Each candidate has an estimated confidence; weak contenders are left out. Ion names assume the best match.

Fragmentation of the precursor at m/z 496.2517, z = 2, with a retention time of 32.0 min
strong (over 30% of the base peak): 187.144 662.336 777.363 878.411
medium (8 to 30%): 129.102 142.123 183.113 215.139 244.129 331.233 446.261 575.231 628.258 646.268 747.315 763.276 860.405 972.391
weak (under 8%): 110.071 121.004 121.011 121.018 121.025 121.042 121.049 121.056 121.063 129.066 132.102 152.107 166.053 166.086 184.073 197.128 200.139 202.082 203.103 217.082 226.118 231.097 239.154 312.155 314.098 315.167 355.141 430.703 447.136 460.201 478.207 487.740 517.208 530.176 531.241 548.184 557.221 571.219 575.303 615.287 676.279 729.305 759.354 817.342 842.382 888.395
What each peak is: 132.102 y1 | 331.233 y3 | 446.261 y4 | 575.303 y5 | 662.336 y6 | 777.363 y7 | 878.411 y8 | 215.139 b2 | 860.405 b8 | 430.703 b8++ | 759.354 y7-H2O | 197.128 b2-H2O | 312.155 b3-H2O | 842.382 b8-H2O | 187.144 a2 | 487.740 parent-NH3++ | 200.139 internal-KA | 217.082 internal-TD | 244.129 internal-DK | 315.167 internal-DKA | 447.136 internal-DSED | 460.201 internal-SEDK
Top candidate: ITDSEDKAL, firm, 99%
Mods: none | Formula: C41H70N10O18 | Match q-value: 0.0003

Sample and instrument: The sample is from Homo sapiens. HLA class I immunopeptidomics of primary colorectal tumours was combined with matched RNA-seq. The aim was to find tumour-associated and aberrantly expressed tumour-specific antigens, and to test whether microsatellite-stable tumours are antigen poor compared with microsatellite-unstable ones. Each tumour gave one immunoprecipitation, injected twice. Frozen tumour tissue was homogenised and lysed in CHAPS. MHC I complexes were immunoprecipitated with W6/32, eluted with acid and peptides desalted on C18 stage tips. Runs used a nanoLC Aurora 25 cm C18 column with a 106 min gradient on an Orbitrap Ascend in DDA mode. Conditions of this sample: material: primary tumor tissue (rectum); clinical group: rectum adenocarcinoma; extract: HLA class I peptides (W6/32 immunoprecipitation). Undigested sample; no protease applied. Acquired on Orbitrap Ascend.